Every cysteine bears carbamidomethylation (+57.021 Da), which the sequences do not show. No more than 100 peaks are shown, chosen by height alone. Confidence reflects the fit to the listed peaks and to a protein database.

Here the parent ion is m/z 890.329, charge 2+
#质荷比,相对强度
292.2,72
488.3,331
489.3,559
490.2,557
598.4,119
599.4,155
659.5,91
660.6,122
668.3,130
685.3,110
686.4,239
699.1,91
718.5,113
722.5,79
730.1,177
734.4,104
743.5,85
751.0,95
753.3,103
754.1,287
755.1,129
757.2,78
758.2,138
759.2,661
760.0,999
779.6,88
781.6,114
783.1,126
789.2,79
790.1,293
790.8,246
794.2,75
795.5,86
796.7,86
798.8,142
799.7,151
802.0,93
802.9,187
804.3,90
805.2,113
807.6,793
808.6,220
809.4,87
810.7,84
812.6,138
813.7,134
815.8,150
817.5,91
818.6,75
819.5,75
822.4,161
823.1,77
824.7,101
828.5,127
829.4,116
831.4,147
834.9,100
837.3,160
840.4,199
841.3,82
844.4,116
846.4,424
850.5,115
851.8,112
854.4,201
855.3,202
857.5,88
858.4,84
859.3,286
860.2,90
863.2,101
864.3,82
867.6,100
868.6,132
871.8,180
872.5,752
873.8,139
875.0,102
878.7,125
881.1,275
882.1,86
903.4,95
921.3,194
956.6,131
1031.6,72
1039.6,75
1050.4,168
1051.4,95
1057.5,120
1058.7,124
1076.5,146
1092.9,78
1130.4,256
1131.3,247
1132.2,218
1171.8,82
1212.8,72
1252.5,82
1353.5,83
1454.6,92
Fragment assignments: 730.1 (y6+); 859.3 (y7+ +E); 822.4 (b7+); 921.3 (b8+ +V); 1050.4 (b9+ +E); 1252.5 (b11+ +DS); 1353.5 (b12+ +T); 1454.6 (b13+ +T); 804.3 (b7-H2O+); 903.4 (b8-H2O+); 794.2 (a7+); 860.2 (y7+ isotope); 1051.4 (b9+ isotope)
Potential peptides:
1. SLGECCDVEDSTTCF (fairly high, 90%)
Elemental formula: C69H106N18O31S3
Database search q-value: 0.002
Source protein: Vitamin D-binding protein (GC, P02774)
Protein positions: 371-385
Taxon: Homo sapiens
Precursor neutral mass: 1778.643 Da
Peptide ends: one end was not made by the enzyme
Residues whose order the peaks leave open: S1-D7, D10-S11, C14-F15

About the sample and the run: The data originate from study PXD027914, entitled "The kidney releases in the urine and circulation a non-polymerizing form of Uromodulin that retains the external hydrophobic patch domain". Biological source: Homo sapiens. Experimental condition: method: Orbitrap Fusion Lumos, chymotrypsin digest, CID. Digest: chymotrypsin. The technique used to fragment the peptides was CID. The fragment scans are low resolution (about ±0.5 m/z).